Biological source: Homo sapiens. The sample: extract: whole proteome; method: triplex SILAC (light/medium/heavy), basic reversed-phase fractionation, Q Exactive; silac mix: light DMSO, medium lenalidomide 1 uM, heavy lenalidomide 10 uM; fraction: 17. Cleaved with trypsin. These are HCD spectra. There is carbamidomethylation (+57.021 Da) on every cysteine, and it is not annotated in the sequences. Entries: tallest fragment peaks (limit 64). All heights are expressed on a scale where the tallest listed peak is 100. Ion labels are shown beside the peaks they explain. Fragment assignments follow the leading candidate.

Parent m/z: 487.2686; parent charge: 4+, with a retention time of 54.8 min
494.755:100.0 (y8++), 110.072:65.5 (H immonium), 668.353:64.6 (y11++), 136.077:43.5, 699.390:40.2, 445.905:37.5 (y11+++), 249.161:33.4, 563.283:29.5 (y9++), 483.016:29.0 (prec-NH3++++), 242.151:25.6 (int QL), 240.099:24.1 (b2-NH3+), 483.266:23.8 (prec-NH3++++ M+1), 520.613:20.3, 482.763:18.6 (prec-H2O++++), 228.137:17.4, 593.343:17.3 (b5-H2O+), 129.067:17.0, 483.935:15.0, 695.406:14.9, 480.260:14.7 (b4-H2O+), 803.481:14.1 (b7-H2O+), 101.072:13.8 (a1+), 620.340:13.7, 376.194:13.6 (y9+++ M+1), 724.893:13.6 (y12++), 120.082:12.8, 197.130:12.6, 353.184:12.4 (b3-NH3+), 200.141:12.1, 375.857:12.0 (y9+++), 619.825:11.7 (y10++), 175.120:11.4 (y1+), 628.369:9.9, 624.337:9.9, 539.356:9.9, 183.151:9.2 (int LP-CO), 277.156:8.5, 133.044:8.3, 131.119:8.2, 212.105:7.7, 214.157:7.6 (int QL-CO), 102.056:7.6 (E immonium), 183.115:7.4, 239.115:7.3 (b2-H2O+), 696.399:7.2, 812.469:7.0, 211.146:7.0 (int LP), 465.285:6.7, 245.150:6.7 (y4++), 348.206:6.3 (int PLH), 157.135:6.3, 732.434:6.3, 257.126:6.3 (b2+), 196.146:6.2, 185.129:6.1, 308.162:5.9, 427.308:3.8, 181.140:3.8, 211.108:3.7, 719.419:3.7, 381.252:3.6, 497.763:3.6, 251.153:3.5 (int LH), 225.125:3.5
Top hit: QQLQLPLHPSWEASRR (very high, 99%)
Modified residues: none | Formula: C86H136N28O24 | Calculated monoisotopic mass: 1945.0282 Da | Backbone bonds with an ion: 8 of 15 | Precursor neutral mass: 1945.045 Da